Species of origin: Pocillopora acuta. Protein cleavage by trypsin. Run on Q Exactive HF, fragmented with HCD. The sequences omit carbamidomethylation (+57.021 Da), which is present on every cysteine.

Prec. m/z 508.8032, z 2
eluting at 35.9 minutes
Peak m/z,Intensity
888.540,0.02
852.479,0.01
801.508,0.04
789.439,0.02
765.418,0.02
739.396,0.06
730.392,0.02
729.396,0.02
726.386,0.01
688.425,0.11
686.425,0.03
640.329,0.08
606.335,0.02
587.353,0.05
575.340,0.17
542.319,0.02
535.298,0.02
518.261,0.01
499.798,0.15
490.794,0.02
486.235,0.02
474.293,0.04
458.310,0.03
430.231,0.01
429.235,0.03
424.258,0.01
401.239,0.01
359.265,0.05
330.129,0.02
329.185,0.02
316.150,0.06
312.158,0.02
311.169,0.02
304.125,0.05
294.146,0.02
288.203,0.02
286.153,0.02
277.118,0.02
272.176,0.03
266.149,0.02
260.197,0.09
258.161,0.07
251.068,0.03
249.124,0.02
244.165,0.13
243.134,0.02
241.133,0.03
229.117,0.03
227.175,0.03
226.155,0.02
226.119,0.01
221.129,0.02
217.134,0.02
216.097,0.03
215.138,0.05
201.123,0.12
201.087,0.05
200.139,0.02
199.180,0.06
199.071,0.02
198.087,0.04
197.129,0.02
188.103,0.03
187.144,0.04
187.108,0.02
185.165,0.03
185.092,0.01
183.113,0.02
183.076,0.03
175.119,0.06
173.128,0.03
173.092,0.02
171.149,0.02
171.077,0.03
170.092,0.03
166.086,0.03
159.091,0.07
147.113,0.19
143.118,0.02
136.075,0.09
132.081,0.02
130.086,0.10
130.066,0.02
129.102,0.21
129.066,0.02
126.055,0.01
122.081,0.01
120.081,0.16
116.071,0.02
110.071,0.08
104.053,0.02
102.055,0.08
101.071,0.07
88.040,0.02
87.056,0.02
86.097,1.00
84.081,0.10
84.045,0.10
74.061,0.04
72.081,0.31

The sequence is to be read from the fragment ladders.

Charge 2+ and m/z 508.8032 put the neutral mass of the precursor at 1015.592 Da.

y series, read from the C-terminus, starting from water plus a proton (19.018):
y1 147.113: +128.095 = K
y2 260.197: +113.084 = L/I
y3 359.265: +99.068 = V
y4 474.293: +115.028 = D
y5 575.340: +101.047 = T
y6 688.425: +113.085 = L/I
y7 801.508: +113.083 = L/I
y8 888.540: +87.032 = S
Difference between MH+ and the last y ion: 128.06 = Q

b series, read from the N-terminus, beginning at a proton (1.007):
b2 216.097: +215.090 = possibly N + T, or Q + S (order not shown)
b3 329.185: +113.088 = L/I

The matching sequence is QSLLTDVLK, which has a calculated mass of 1015.591 Da. The masses do not tell L from I, so that choice is not read from the ladders.

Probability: 0.99
Assigned peaks: {"72.081": "immonium V", "74.061": "immonium T", "84.045": "immonium Q-NH3", "84.081": "immonium K-NH3", "86.097": "immonium L/I", "88.040": "immonium D", "101.071": "a(1)+", "129.102": "y(1)-H2O+", "130.086": "y(1)-NH3+", "147.113": "y(1)+", "173.128": "int. SL-CO", "183.113": "int. SL-H2O", "187.144": "int. LT-CO", "188.103": "a(2)+", "197.129": "int. LT-H2O", "198.087": "b(2)-H2O+", "199.071": "b(2)-NH3+", "199.180": "int. LL-CO", "201.123": "int. SL", "215.138": "int. LT", "216.097": "b(2)+", "227.175": "int. LL", "260.197": "y(2)+", "311.169": "b(3)-H2O+", "312.158": "b(3)-NH3+", "316.150": "int. TDV", "329.185": "b(3)+", "359.265": "y(3)+", "424.258": "b(4)-H2O+", "429.235": "int. LTDV", "474.293": "y(4)+", "499.798": "precursor-H2O++", "575.340": "y(5)+", "640.329": "b(6)-H2O+", "688.425": "y(6)+", "739.396": "b(7)-H2O+", "801.508": "y(7)+", "852.479": "b(8)-H2O+", "888.540": "y(8)+"}